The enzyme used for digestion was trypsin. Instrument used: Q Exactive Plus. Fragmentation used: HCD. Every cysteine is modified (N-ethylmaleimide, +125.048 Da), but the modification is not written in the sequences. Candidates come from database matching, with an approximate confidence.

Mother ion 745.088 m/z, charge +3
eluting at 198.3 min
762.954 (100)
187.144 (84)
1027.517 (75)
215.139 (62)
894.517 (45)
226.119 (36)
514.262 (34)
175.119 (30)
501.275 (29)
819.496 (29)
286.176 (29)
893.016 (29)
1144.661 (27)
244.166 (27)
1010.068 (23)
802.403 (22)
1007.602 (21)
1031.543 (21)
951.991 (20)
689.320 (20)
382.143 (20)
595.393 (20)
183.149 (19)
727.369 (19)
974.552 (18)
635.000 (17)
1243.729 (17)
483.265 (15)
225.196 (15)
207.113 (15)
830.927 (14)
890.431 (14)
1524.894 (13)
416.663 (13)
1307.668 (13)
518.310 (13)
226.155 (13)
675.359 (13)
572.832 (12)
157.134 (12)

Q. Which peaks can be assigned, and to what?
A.
| m/z | ion |
|---|---|
| 175.119 | y(1) +R |
| 595.393 | y(5) |
| 894.517 | y(8) +GNQ |
| 1007.602 | y(9) +I |
| 1144.661 | y(10) +H |
| 572.832 | y(10)++ |
| 1243.729 | y(11) +V |
| 1524.894 | y(14) +PAI |
| 762.954 | y(14)++ |
| 819.496 | y(15)++ +L |
| 893.016 | y(16)++ +M[Oxidation] |
| 974.552 | y(17)++ +Y |
| 1010.068 | y(18)++ +A |
| 215.139 | b(2) +TL |
| 286.176 | b(3) +A |
| 187.144 | a(2) |
| 226.119 | internal QP |
| 382.143 | internal AYM[Oxidation] |
| 518.310 | internal PAIVH |

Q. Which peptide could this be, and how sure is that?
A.
1. TLAYM[Oxidation]LPAIVHIGNQPPIIR, probability 99%

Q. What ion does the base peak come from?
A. The peak at m/z 762.954 is the ion y(14)++, which here means the last 14 residues (PAIVHIGNQPPIIR), charge 2+.

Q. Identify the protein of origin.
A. RNA helicase (mahe, Q9W3M7), residues 288 to 307.